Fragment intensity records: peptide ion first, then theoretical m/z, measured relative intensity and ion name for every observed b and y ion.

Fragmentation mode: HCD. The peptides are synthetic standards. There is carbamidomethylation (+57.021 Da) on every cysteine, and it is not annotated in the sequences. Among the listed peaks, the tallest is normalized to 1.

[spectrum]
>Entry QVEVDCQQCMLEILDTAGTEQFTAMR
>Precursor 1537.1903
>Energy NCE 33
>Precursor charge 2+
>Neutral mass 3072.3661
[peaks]
175.119,0.84 [y(1)]
357.177,0.79 [b(3)]
377.197,0.64 [y(3)]
1212.568,1.00 [y(11)]

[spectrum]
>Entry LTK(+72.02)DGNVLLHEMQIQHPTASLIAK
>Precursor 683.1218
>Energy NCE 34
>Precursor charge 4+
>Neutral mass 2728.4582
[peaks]
147.113,0.45 [y(1)]
215.139,0.53 [b(2)]
218.150,0.43 [y(2)]
331.234,0.09 [y(3)]
400.747,0.19 [y(8)(2+)]
469.277,0.09 [y(9)(2+)]
568.635,0.07 [y(15)(3+)]
602.387,0.07 [y(6)]
701.346,0.08 [b(6)]
703.435,0.09 [y(7)]
719.398,0.10 [y(13)(2+)]
734.068,0.14 [y(20)(3+)]
772.411,0.29 [y(21)(3+)]
783.919,0.20 [y(14)(2+)]
800.415,0.11 [b(7)]
800.418,0.11 [b(21)(3+)]
800.488,1.00 [y(8)]
839.116,0.20 [y(22)(3+)]
852.448,0.38 [y(15)(2+)]
872.799,0.07 [y(23)(3+)]
908.991,0.26 [y(16)(2+)]
937.547,0.27 [y(9)]
965.533,0.11 [y(17)(2+)]
1015.067,0.04 [y(18)(2+)]
1065.605,0.09 [y(10)]
1158.112,0.12 [y(21)(2+)]
1178.689,0.06 [y(11)]
1437.788,0.10 [y(13)]

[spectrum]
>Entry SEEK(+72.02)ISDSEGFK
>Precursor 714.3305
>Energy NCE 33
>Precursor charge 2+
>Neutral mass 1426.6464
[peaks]
147.113,0.10 [y(1)]
217.082,0.34 [b(2)]
294.181,0.07 [y(2)]
346.124,0.09 [b(3)]
351.203,0.20 [y(3)]
480.245,0.05 [y(4)]
541.772,0.03 [y(9)(2+)]
546.241,0.19 [b(4)]
567.277,0.24 [y(5)]
606.293,0.01 [y(10)(2+)]
659.325,0.02 [b(5)]
682.304,0.14 [y(6)]
769.336,1.00 [y(7)]
861.384,0.01 [b(7)]
882.420,0.74 [y(8)]
1082.536,0.25 [y(9)]
1211.579,0.19 [y(10)]

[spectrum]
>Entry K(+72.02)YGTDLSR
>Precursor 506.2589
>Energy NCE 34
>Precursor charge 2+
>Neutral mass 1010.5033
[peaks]
175.119,0.07 [y(1)]
262.151,0.03 [y(2)]
364.187,0.04 [b(2)]
375.235,0.18 [y(3)]
419.203,0.01 [b(7)(2+)]
421.208,0.04 [b(3)]
490.262,0.05 [y(4)]
522.256,0.01 [b(4)]
591.310,0.06 [y(5)]
637.283,0.01 [b(5)]
648.331,1.00 [y(6)]
811.394,0.53 [y(7)]
837.399,0.01 [b(7)]

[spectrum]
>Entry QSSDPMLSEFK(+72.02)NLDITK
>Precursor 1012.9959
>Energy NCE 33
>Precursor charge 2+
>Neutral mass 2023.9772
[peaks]
147.113,0.12 [y(1)]
216.098,0.22 [b(2)]
248.160,0.32 [y(2)]
303.130,0.07 [b(3)]
361.245,0.21 [y(3)]
418.157,0.19 [b(4)]
476.271,0.27 [y(4)]
515.210,0.04 [b(5)]
589.356,0.16 [y(5)]
646.250,0.10 [b(6)]
703.398,0.35 [y(6)]
759.334,0.11 [b(7)]
804.421,0.13 [y(13)(2+)]
846.366,0.03 [b(8)]
903.515,0.24 [y(7)]
905.451,0.04 [y(15)(2+)]
1050.583,0.43 [y(8)]
1179.626,0.24 [y(9)]
1266.658,1.00 [y(10)]
1379.742,0.45 [y(11)]
1510.782,0.14 [y(12)]
1607.835,0.56 [y(13)]
1722.862,0.06 [y(14)]
1809.894,0.04 [y(15)]

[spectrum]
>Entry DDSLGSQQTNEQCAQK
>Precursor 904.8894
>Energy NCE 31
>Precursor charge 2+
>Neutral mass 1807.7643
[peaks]
147.113,1.00 [y(1)]
231.061,0.43 [b(2)]
275.171,0.28 [y(2)]
318.093,0.91 [b(3)]
346.208,0.48 [y(3)]
431.177,0.15 [b(4)]
488.199,0.30 [b(5)]
506.239,0.77 [y(4)]
617.778,0.02 [y(10)(2+)]
634.298,0.29 [y(5)]
661.294,0.17 [y(11)(2+)]
689.804,0.01 [y(12)(2+)]
703.289,0.08 [b(7)]
746.346,0.07 [y(13)(2+)]
763.340,0.33 [y(6)]
789.862,0.01 [y(14)(2+)]
847.376,0.06 [y(15)(2+)]
877.383,0.21 [y(7)]
978.431,0.65 [y(8)]
1106.490,0.42 [y(9)]
1175.481,0.07 [b(11)]
1234.548,0.07 [y(10)]
1303.540,0.01 [b(12)]
1321.580,0.18 [y(11)]
1378.602,0.34 [y(12)]
1463.570,0.01 [b(13)]
1491.686,0.01 [y(13)]

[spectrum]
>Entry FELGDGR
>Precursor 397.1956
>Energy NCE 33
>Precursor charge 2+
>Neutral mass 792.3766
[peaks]
175.119,0.18 [y(1)]
232.140,1.00 [y(2)]
277.118,0.26 [b(2)]
347.167,0.04 [y(3)]
404.189,0.32 [y(4)]
517.273,0.90 [y(5)]
646.315,0.30 [y(6)]

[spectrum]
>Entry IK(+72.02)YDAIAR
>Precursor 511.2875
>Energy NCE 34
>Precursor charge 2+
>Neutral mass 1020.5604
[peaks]
175.119,0.18 [y(1)]
246.156,0.05 [y(2)]
314.207,0.15 [b(2)]
359.240,0.02 [y(3)]
430.277,0.30 [y(4)]
454.745,0.09 [y(7)(2+)]
477.271,0.01 [b(3)]
545.304,0.27 [y(5)]
708.367,1.00 [y(6)]
908.484,0.43 [y(7)]

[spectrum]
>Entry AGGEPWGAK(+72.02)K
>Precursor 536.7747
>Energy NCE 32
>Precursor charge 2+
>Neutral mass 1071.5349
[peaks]
129.066,0.16 [b(2)]
147.113,0.17 [y(1)]
186.087,0.29 [b(3)]
315.130,0.22 [b(4)]
331.187,0.01 [y(5)(2+)]
347.229,0.11 [y(2)]
379.713,0.57 [y(6)(2+)]
418.266,0.05 [y(3)]
444.235,0.01 [y(7)(2+)]
475.287,0.26 [y(4)]
501.256,0.01 [y(9)(2+)]
598.262,0.02 [b(6)]
655.283,0.01 [b(7)]
661.367,0.14 [y(5)]
726.321,0.01 [b(8)]
758.420,1.00 [y(6)]
887.462,0.01 [y(7)]
926.437,0.02 [b(9)]
944.484,0.03 [y(8)]
1001.505,0.05 [y(9)]

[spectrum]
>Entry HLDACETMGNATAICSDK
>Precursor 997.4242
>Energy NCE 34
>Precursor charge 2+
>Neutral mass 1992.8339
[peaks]
147.113,0.13 [y(1)]
251.150,0.97 [b(2)]
262.140,0.21 [y(2)]
349.172,0.42 [y(3)]
366.177,0.31 [b(3)]
437.214,0.24 [b(4)]
509.202,1.00 [y(4)]
597.245,0.15 [b(5)]
600.742,0.15 [b(11)(2+)]
622.286,0.43 [y(5)]
651.266,0.10 [b(12)(2+)]
693.324,0.49 [y(6)]
726.288,0.24 [b(6)]
794.371,0.31 [y(7)]
827.335,0.15 [b(7)]
865.408,0.22 [y(8)]
958.376,0.21 [b(8)]
979.451,0.09 [y(9)]
1015.397,0.07 [b(9)]
1036.473,0.31 [y(10)]
1129.440,0.12 [b(10)]
1167.513,0.17 [y(11)]
1200.477,0.14 [b(11)]
1268.561,0.23 [y(12)]
1301.525,0.14 [b(12)]
1372.562,0.21 [b(13)]
1397.604,0.11 [y(13)]
1485.646,0.20 [b(14)]
1557.634,0.13 [y(14)]
1628.671,0.14 [y(15)]
1743.698,0.23 [y(16)]

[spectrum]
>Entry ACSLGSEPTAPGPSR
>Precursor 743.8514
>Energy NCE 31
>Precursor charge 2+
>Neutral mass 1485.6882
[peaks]
175.119,0.72 [y(1)]
232.075,0.26 [b(2)]
262.151,0.05 [y(2)]
319.107,0.24 [b(3)]
359.204,0.05 [y(3)]
391.711,0.03 [y(8)(2+)]
416.225,0.03 [y(4)]
432.191,0.02 [b(4)]
456.233,0.10 [y(9)(2+)]
489.213,0.04 [b(5)]
513.278,0.58 [y(5)]
584.315,0.11 [y(6)]
685.363,0.05 [y(7)]
705.287,0.01 [b(7)]
782.416,1.00 [y(8)]
911.458,0.21 [y(9)]
998.490,0.36 [y(10)]
1055.512,0.53 [y(11)]
1071.478,0.03 [b(11)]
1168.596,0.13 [y(12)]
1255.628,0.28 [y(13)]

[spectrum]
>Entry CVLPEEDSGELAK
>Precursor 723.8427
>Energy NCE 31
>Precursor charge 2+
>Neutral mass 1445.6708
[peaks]
147.113,0.09 [y(1)]
218.150,0.04 [y(2)]
260.106,1.00 [b(2)]
331.234,0.03 [y(3)]
373.190,0.18 [b(3)]
424.703,0.01 [y(8)(2+)]
460.277,0.02 [y(4)]
470.243,0.01 [b(4)]
517.298,0.02 [y(5)]
537.751,0.24 [y(10)(2+)]
594.293,0.09 [y(11)(2+)]
599.286,0.01 [b(5)]
604.330,0.08 [y(6)]
719.357,0.06 [y(7)]
728.328,0.01 [b(6)]
843.355,0.01 [b(7)]
848.400,0.06 [y(8)]
977.442,0.07 [y(9)]
987.409,0.01 [b(9)]
1074.495,0.67 [y(10)]
1187.579,0.20 [y(11)]